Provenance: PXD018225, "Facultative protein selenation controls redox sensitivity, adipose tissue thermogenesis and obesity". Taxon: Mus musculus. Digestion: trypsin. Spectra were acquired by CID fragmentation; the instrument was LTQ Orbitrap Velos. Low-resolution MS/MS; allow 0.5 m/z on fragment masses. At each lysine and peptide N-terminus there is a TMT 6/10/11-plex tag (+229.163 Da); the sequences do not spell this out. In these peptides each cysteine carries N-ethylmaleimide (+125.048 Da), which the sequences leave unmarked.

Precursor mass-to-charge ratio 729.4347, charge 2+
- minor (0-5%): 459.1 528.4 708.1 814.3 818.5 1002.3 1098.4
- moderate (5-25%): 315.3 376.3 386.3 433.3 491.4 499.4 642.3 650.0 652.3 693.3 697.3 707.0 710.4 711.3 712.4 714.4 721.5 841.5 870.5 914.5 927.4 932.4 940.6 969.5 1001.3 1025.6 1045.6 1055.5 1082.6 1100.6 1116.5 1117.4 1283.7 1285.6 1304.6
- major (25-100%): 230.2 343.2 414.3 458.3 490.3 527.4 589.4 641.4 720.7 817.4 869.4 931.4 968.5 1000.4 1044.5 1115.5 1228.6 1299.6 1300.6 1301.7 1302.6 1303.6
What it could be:
1. LALNCVGGK (almost certain)
Calculated monoisotopic mass: 1456.8478 Da
Explained intensity: 60%
Cleavages seen: 8 of 8
Source protein: Enoyl-[acyl-carrier-protein] reductase, mitochondrial (Mecr, Q9DCS3)
Protein positions: 259-267
Precursor neutral mass: 1456.855 Da
Order not shown by the fragments: none
Peak identities: 376.3 y1, 433.3 y2, 490.3 y3, 589.4 y4, 817.4 y5, 931.4 y6, 1044.5 y7, 1115.5 y8, 343.2 b1, 414.3 b2, 527.4 b3, 641.4 b4, 869.4 b5, 968.5 b6, 1025.6 b7, 1082.6 b8, 914.5 y6-NH3, 315.3 a1, 386.3 a2, 499.4 a3, 841.5 a5, 940.6 a6, 720.7 precursor-H2O++, 491.4 y3 iso1, 528.4 b3 iso1, 642.3 b4 iso1, 818.5 y5 iso1, 870.5 b5 iso1, 932.4 y6 iso1, 969.5 b6 iso1, 1045.6 y7 iso1, 1116.5 y8 iso1